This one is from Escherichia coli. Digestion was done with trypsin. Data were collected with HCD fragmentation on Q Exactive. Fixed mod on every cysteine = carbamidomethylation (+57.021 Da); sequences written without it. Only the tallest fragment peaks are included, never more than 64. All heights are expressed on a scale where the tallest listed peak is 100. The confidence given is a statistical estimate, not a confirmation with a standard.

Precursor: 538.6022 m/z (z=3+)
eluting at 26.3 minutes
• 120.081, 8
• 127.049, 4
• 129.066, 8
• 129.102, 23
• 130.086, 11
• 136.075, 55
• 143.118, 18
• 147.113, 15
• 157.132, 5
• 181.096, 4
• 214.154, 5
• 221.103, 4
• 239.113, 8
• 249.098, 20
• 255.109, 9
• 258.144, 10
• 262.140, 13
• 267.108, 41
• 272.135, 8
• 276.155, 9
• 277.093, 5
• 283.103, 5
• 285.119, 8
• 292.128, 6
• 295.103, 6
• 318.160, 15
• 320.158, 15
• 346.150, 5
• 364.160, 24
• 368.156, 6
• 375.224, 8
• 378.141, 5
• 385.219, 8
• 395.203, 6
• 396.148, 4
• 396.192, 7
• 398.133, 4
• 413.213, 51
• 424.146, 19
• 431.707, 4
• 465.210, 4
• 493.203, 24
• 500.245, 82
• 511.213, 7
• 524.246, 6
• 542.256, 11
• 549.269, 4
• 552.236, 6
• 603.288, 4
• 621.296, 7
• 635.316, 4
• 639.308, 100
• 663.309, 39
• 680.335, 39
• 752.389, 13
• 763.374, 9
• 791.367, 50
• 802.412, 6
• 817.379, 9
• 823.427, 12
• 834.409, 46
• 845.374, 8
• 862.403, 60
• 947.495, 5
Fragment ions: 147.113 [y1 +K], 276.155 [y2 +E], 413.213 [y3 +H], 542.256 [y4 +E], 639.308 [y5 +P], 320.158 [y5^2+], 752.389 [y6 +L], 823.427 [y7 +A], 272.135 [b2 +DR], 385.219 [b3 +I], 500.245 [b4 +D], 663.309 [b5 +Y], 791.367 [b6 +Q], 862.403 [b7 +A], 431.707 [b7^2+], 129.102 [y1-H2O], 130.086 [y1-NH3], 258.144 [y2-H2O], 395.203 [y3-H2O], 524.246 [y4-H2O], 621.296 [y5-H2O], 549.269 [y9-NH3^2+], 255.109 [b2-NH3], 845.374 [b7-NH3], 635.316 [a5], 763.374 [a6], 834.409 [a7], 239.113 [internal EH-CO], 249.098 [internal EH-H2O], 267.108 [internal EH], 292.128 [internal YQ], 346.150 [internal PEH-H2O], 364.160 [internal PEH], 378.141 [internal EHE-H2O], 396.148 [internal EHE], 493.203 [internal PEHE], 136.075 [Y immonium]
Possible sequences:
1. DRIDYQALPEHEK (prob. 99%)
Modified residues: none
Elemental formula: C70H108N20O24
Theoretical neutral mass: 1612.7845 Da
Error: +0.1 ppm
Intensity explained: 78%
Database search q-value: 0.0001
Protein: Ribonucleoside-diphosphate reductase 1 subunit beta (nrdB, P69925)
Protein positions: 59-71
Organism: Escherichia coli
Residues the ladder does not order: D1-R2